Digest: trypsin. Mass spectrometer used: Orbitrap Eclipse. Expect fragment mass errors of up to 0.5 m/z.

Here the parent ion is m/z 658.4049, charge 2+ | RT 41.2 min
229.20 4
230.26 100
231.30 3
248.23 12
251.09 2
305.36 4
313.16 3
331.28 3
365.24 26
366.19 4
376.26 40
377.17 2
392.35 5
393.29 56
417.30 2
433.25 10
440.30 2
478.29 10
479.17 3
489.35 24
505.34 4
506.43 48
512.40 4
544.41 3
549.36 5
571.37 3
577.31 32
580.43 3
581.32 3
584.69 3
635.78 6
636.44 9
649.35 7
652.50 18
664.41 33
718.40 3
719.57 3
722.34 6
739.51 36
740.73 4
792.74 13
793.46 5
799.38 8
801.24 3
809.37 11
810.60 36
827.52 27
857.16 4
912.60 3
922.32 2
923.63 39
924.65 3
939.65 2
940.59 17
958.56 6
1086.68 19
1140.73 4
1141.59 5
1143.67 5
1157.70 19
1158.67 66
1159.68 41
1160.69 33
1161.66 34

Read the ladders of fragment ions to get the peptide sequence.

With m/z 658.4049 and charge 2+, the precursor has a neutral mass of 1314.795 Da.

The y series goes from the C-terminus, and its starting value is water plus a proton (19.018):
y1 376.26: +357.24 = K(+229.16)
y2 489.35: +113.09 = L/I
y3 652.50: +163.15 = Y
y4 739.51: +87.01 = S
y5 810.60: +71.09 = A
y6 923.63: +113.03 = L/I
Step from the final y ion to the whole peptide (MH+): 392.17 = Y with the terminal +229.16

b ladder, read from the N-terminal end, beginning with a proton (1.007):
b1 393.29: +392.28 = Y with the terminal +229.16
b2 506.43: +113.14 = L/I
b3 577.31: +70.88 = A
b4 664.41: +87.10 = S
b5 827.52: +163.11 = Y
b6 940.59: +113.07 = L/I
Spacing between the final b ion and MH+ minus water: 357.20 = K(+229.16)

We match the spectrum to [+229.1629]-YLASYLK[+229.1629], calculated mass 1314.795 Da. The steps do not tell L from I, so the letters chosen there are not shown by the ladders.

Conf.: firm
Fragment assignments: 365.24 a1 | 376.26 y1 | 377.17 y1 isotope | 393.29 b1 | 478.29 a2 | 489.35 y2 | 506.43 b2 | 549.36 a3 | 577.31 b3 | 636.44 a4 | 652.50 y3 | 664.41 b4 | 739.51 y4 | 793.46 y5-NH3 | 809.37 b5-H2O | 810.60 y5 | 827.52 b5 | 912.60 a6 | 923.63 y6 | 924.65 y6 isotope | 940.59 b6